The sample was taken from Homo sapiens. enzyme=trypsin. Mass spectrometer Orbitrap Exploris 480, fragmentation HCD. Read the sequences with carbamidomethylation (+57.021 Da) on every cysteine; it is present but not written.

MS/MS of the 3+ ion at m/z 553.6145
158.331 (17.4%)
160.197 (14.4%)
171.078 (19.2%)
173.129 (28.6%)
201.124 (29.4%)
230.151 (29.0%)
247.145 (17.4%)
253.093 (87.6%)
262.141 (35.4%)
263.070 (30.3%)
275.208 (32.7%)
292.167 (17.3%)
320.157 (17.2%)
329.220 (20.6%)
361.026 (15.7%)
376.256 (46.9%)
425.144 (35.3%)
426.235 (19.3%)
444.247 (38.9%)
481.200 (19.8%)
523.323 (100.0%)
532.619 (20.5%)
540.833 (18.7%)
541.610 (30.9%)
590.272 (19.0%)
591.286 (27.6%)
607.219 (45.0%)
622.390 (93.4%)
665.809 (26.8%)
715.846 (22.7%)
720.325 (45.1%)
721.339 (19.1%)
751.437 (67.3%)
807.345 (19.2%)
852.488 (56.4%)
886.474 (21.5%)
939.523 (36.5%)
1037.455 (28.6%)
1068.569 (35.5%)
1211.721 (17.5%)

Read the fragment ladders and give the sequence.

The 3+ precursor ion, m/z 553.6145, has neutral mass 1657.822 Da.

The y ladder begins at 19.018 (water plus a proton) and is read from the C-terminus:
y2 275.208: +256.190 = a mass that would fit K + K
y3 376.256: +101.048 = T
y4 523.323: +147.067 = F
y5 622.390: +99.067 = V
y6 751.437: +129.047 = E
y7 852.488: +101.051 = T
y8 939.523: +87.035 = S
y9 1068.569: +129.046 = E
The last y ion falls 590.26 short of MH+, which corresponds to a stretch that the mass alone does not identify

b fragments, read from the N-terminus, starting with one proton (1.007):
b2 230.151: +229.144 = a gap, perhaps K + T
b3 329.220: +99.069 = V
b4 444.247: +115.027 = D
b5 591.286: +147.039 = M(+15.99)
b6 720.325: +129.039 = E
b7 807.345: +87.020 = S
b9 1037.455: +230.110 = a gap, perhaps E + T, or M + V

Together the steps give <gap 229.144>VDM(ox)ESTEVFT<gap 256.190>, with each open stretch written as its mass.

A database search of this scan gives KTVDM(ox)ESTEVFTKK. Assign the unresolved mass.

229.144 Da is KT, whose residues add up to 229.143.
256.190 Da is KK, whose residues add up to 256.190.
Peptide mass: 1657.823 Da (calculated).

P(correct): 99%
Peak labels: int TV-CO (173.13); int TV (201.12); b2 (230.15); int VF (247.15); int DM(ox) (263.07); y2 (275.21); b3 (329.22); y3 (376.26); b4-H2O (426.24); b4 (444.25); y4 (523.32); b5 (591.29); y5 (622.39); y11++ (665.81); b6 (720.33); y6 (751.44); b7 (807.35); y7 (852.49); y8 (939.52); b9 (1037.46); y9 (1068.57)